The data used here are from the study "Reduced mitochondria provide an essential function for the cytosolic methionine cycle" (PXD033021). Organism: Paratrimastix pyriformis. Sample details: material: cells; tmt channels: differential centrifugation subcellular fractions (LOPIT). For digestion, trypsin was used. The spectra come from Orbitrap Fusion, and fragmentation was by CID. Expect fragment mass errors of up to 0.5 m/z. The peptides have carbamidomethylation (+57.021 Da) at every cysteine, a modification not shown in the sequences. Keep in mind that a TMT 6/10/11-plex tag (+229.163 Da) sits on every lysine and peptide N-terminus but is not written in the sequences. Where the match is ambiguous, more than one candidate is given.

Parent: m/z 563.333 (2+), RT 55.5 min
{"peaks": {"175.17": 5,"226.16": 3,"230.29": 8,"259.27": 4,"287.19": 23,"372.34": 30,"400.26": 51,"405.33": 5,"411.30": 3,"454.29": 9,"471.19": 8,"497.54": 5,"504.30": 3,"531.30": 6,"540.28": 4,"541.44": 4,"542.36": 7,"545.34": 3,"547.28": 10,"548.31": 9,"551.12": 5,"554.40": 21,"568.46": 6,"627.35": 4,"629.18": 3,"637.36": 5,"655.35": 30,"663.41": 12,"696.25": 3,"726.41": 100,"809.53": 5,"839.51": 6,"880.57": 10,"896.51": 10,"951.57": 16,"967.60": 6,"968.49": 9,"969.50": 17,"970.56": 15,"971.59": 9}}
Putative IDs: {"GLPASPGAAR": "high"}
Modified residues: only the fixed ones; Chemical formula: C46[13C]4H85N14[15N]O14; Bonds covered: 7 of 9; Species: Paratrimastix pyriformis; Observed mass: 1124.651 Da; Residues whose order the peaks leave open: P3-A4, P6-G7
Assigned peaks:
mz,ion
175.17,y1
471.19,y5
726.41,y8
839.51,y9
287.19,b1
400.26,b2
568.46,b4
655.35,b5
809.53,b7
880.57,b8
951.57,b9
454.29,y5-NH3
540.28,y6-H2O
411.30,y9-H2O++
637.36,b5-H2O
259.27,a1
372.34,a2
627.35,a5
554.40,prec-H2O++